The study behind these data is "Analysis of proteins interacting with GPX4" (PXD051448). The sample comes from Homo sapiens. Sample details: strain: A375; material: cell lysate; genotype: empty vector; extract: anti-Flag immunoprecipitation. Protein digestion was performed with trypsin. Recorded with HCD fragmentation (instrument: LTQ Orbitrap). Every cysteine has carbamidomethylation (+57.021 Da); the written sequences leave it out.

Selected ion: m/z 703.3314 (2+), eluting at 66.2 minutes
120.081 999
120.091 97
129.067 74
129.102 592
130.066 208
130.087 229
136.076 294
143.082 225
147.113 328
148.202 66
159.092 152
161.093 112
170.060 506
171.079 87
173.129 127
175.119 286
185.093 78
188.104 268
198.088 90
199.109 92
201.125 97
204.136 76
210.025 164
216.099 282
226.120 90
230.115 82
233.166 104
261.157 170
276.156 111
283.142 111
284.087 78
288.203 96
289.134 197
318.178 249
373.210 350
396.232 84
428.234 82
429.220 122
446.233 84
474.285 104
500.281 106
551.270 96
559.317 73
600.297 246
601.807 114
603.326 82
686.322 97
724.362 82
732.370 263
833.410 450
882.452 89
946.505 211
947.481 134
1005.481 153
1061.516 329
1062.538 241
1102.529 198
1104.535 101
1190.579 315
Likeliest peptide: NTEDLTEEWLR (strong)
Molecular formula: C60H92N16O23
Calculated mass: 1404.6521 Da
Precursor error: -2.8 ppm
Cleavages seen: 9 of 10
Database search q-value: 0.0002
From protein: Glia maturation factor beta (GMFB, P60983)
Peak assignments: 175.119: y_1, 288.203: y_2, 474.285: y_3, 603.326: y_4, 732.370: y_5, 833.410: y_6, 946.505: y_7, 1061.516: y_8, 1190.579: y_9, 216.099: b_2, 198.088: b_2-H2O, 188.104: a_2, 159.092: imm W